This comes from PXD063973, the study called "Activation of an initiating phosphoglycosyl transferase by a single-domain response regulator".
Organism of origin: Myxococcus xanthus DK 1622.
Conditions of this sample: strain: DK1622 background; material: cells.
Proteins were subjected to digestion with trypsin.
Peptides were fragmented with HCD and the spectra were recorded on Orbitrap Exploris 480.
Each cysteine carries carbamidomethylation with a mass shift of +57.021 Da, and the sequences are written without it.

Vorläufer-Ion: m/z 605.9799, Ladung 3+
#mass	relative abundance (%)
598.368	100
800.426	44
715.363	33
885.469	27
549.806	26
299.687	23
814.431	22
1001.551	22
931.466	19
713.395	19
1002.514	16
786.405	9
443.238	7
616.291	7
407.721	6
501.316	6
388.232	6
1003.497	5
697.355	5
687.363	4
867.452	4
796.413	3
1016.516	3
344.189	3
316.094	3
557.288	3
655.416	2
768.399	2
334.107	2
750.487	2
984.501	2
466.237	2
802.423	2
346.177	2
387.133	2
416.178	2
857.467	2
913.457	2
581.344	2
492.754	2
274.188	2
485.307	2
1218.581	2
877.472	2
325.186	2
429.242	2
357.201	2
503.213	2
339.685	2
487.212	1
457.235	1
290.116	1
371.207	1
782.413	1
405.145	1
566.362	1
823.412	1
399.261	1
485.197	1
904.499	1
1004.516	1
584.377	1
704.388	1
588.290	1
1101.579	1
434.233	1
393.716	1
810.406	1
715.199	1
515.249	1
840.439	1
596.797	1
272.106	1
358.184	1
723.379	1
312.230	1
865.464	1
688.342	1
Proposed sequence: DDGKSLVVAMSDPLNVR
Assignment confidence: very high
Next best: -
PTMs: none
Elemental formula: C76H130N22O27S
Calculated monoisotopic mass: 1814.9196 Da
Precursor error: -1.0 ppm
Explained intensity: 77%
Backbone bonds with an ion: 12 of 16
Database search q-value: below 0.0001
Precursor neutral mass: 1814.918 Da
Residues whose order the peaks leave open: D1-K4, V16-R17
Fragment matches: 274.188 y2, 388.232 y3, 501.316 y4, 598.368 y5, 299.687 y5++, 713.395 y6, 357.201 y6++, 800.426 y7, 931.466 y8, 466.237 y8++, 1002.514 y9, 1101.579 y10, 416.178 b4, 503.213 b5, 616.291 b6, 715.363 b7, 358.184 b7++, 814.431 b8, 407.721 b8++, 885.469 b9, 443.238 b9++, 1016.516 b10, 371.207 y3-NH3, 581.344 y5-NH3, 782.413 y7-H2O, 913.457 y8-H2O, 457.235 y8-H2O++, 984.501 y9-H2O, 492.754 y9-H2O++, 485.197 b5-H2O, 697.355 b7-H2O, 796.413 b8-H2O, 867.452 b9-H2O, 434.233 b9-H2O++, 687.363 a7, 272.106 int. AMS-H2O, 290.116 int. AMS, 312.230 int. LVV, 325.186 int. PLN, 334.107 int. MSD, 399.261 int. SLVV, 405.145 int. AMSD